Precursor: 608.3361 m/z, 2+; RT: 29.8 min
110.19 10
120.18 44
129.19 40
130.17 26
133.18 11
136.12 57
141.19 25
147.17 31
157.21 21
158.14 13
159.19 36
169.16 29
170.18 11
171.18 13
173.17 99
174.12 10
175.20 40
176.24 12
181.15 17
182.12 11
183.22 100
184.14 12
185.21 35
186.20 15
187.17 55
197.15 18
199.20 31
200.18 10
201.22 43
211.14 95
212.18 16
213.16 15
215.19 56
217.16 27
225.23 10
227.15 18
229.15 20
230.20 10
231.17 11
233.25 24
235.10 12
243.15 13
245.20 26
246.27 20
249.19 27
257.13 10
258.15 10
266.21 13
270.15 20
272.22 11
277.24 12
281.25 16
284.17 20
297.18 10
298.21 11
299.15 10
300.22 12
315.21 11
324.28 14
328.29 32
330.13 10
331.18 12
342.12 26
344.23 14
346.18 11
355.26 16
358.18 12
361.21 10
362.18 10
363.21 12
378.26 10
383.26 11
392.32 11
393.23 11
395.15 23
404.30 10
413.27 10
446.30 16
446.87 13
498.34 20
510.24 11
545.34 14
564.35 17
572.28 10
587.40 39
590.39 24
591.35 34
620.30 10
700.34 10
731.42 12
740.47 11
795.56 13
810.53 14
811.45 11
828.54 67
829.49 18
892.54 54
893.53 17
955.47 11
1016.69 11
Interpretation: LPLPSVVDTM[+15.9949]K (99%)
Theoretical neutral mass: 1214.6581 Da
Precursor mass error: -0.3 ppm
Protein: carnitine O-palmitoyltransferase (LOC550695, A0A7M7KYL4)
Measured neutral mass: 1214.658 Da
Residues whose order the peaks leave open: L1-P2, S5-V7, T9-M10
Fragment ions:
- y1-18, 129.19
- y1, 147.17
- a2, 183.22
- b2, 211.14
- b3, 324.28
- y3-17, 378.26
- y3, 395.15
- y4, 510.24
- y7, 795.56
- y8, 892.54
- y8 M+1, 893.53

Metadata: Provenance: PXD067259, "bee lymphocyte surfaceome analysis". The biological material was derived from Apis mellifera. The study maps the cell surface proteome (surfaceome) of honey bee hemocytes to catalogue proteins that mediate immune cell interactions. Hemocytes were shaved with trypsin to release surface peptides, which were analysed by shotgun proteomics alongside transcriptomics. The sample: material: hemocytes; extract: cell-surface tryptic shaving peptides. The protease used was trypsin. The peptide ions were fragmented by HCD; the mass spectrometer was Orbitrap Exploris 240. MS2 resolution: low (0.5 m/z tolerance).